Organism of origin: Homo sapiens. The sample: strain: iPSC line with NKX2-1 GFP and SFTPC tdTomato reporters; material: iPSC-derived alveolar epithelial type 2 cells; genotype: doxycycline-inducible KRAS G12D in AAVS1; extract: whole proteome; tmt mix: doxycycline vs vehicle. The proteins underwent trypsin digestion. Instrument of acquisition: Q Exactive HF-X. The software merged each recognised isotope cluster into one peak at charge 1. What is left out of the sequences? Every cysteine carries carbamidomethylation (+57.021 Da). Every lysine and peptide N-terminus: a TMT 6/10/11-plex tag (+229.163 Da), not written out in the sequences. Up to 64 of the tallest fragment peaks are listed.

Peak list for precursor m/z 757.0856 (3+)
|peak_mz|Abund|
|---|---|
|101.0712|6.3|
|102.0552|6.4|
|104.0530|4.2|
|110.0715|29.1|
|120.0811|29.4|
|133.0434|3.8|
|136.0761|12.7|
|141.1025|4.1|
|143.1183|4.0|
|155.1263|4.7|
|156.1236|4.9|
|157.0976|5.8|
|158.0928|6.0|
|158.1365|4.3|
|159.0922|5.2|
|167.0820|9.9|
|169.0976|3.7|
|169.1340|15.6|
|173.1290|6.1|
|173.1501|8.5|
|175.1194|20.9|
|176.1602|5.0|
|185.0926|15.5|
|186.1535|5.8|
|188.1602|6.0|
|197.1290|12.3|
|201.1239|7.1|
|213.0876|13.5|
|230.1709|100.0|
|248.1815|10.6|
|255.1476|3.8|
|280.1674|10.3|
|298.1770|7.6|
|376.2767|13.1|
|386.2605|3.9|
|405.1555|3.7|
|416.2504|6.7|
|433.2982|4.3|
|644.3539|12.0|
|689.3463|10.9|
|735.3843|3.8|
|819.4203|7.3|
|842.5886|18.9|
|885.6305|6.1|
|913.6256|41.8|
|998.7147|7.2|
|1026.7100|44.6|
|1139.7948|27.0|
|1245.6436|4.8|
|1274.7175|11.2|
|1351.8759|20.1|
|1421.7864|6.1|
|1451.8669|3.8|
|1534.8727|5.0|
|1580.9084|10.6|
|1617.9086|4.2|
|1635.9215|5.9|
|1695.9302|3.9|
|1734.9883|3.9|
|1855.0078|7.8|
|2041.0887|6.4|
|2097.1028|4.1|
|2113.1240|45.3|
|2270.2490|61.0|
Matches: {"WGTDEVKFLTVLCSR": 0.99}
Theoretical neutral mass: 2268.2342 Da
Error: +0.3 ppm
Explained intensity: 31%
Backbone bonds with an ion: 10 of 14
Protein match: Annexin A4 (ANXA4, P09525)
Protein positions: 186-200
Stretches of unproven order: G2-T3, V6-K7, L12-S14
Assigned peaks: y1 +R 175.1194, y6 735.3843, y10 1451.8669, y11 +E 1580.9084, y12 +D 1695.9302, b1 +W 416.2504, b4 +GTD 689.3463, b7 +EVK 1274.7175, b8 +F 1421.7864, b9 +L 1534.8727, b10 +T 1635.9215, b11 +V 1734.9883, y1-NH3 158.0928, y3-NH3 405.1555, b10-H2O 1617.9086, E immonium 102.0552, F immonium 120.0811, C(cam) immonium 133.0434, W immonium 159.0922, cleaved tag 230.1709